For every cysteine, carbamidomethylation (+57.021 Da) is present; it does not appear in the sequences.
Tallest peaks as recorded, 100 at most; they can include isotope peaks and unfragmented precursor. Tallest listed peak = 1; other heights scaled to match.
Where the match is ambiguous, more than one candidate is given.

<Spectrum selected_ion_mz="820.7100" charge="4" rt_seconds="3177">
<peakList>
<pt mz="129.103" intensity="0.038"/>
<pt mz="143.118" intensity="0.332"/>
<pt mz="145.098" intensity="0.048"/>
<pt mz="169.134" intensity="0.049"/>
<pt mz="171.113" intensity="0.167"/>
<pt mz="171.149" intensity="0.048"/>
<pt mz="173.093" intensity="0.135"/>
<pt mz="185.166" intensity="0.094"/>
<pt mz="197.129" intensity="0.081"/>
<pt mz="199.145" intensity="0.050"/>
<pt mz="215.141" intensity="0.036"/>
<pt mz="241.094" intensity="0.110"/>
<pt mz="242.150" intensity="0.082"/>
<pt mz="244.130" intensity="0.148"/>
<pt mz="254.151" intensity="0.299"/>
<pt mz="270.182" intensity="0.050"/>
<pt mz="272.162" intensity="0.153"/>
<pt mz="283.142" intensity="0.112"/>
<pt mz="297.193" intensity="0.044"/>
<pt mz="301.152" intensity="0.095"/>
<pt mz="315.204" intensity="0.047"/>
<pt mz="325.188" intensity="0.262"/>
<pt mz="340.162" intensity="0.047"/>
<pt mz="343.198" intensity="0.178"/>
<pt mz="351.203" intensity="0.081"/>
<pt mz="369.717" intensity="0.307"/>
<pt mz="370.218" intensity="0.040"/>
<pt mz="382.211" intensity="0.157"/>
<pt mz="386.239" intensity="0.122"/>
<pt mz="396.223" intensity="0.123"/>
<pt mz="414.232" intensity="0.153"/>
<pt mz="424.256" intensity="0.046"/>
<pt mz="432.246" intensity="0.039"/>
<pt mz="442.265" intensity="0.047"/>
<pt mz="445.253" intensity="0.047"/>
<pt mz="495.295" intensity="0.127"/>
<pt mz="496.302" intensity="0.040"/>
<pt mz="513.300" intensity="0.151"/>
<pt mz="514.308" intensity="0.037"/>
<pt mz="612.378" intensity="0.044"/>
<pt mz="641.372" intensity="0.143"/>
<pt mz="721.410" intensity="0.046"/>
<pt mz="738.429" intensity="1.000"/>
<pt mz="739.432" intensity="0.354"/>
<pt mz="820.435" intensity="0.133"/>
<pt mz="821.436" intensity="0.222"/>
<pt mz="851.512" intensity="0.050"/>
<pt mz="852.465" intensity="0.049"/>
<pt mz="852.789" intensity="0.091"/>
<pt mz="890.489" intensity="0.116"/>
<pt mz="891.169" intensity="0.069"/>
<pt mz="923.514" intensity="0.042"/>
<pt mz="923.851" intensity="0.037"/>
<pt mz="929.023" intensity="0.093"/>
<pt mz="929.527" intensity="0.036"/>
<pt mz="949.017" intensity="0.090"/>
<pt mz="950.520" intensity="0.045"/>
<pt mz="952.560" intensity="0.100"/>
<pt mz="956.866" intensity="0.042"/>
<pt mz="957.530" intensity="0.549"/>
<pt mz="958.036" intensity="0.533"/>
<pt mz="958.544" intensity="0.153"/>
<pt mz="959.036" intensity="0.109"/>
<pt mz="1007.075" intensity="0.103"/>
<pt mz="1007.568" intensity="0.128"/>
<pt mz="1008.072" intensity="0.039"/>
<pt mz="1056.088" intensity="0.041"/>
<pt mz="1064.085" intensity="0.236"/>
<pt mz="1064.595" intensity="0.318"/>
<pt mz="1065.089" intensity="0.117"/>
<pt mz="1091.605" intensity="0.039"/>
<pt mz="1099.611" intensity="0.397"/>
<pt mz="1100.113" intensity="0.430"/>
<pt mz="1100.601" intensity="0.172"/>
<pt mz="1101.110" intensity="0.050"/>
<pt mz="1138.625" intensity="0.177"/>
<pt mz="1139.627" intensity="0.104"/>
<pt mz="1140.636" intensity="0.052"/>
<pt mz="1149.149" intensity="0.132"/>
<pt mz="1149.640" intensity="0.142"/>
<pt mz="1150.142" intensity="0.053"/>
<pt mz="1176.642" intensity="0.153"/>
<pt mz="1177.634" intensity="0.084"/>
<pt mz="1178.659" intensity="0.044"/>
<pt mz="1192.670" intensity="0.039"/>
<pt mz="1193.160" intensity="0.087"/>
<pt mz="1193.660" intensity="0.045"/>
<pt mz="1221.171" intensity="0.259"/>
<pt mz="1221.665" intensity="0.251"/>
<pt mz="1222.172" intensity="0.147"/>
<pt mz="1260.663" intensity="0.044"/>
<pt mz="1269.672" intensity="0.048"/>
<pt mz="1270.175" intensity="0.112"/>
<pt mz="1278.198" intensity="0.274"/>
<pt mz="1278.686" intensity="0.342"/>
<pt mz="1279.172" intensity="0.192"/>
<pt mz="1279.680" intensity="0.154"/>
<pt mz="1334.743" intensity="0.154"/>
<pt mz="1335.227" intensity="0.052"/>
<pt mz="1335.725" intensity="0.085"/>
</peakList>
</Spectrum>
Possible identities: {"GITAAVVINGSVANVGGTLRYKGETLPPVGVNR": "99%"}
Chemical formula: C144H243N43O44
Protein: Acyl-coenzyme A thioesterase 1 (ACOT1, Q86TX2)
Residues: 247-279
Organism: Homo sapiens
Order taken from the database: G1-I2, G17-K22, G23-E24, P28-V29, G30-R33
Matched peaks: 143.118 a2, 145.098 internal TA-CO, 169.134 internal PV-CO, 171.113 b2, 171.149 internal VV-CO, 173.093 internal TA, 197.129 internal PV, 199.145 internal VV, 215.141 internal IT, 242.150 internal AAV, 244.130 internal TAA, 254.151 b3-H2O, 270.182 internal AVV, 272.162 b3, 315.204 a4, 325.188 b4-H2O, 343.198 b4, 351.203 internal PPVG, 369.717 y7^2, 370.218 y3-H2O, 386.239 a5, 396.223 b5-H2O, 414.232 b5, 445.253 y4, 495.295 b6-H2O, 496.302 b6-H2O+i, 513.300 b6, 514.308 b6+i, 612.378 b7, 641.372 y6, 721.410 y7-NH3, 738.429 y7, 739.432 y7+i, 851.512 y8, 852.465 y25^3, 929.023 y17^2, 929.527 y17^2+i, 949.017 y18-NH3^2, 952.560 y9, 957.530 y18^2, 958.036 y18^2+i, 958.544 y18^2+2i, 1007.075 y19^2, 1064.085 y20^2, 1064.595 y20^2+i, 1065.089 y20^2+2i, 1091.605 b23-NH3^2, 1099.611 y21^2, 1100.113 y21^2+i, 1138.625 y11, 1139.627 y11+i, 1140.636 y11+2i, 1149.149 y22^2, 1192.670 y23^2, 1221.171 y24^2, 1221.665 y24^2+i, 1222.172 y24^2+2i, 1269.672 y25-NH3^2, 1270.175 y25-NH3^2+i, 1278.198 y25^2, 1334.743 y26^2

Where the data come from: Source species: Homo sapiens. The digestion used trypsin. MS/MS fragmentation: HCD.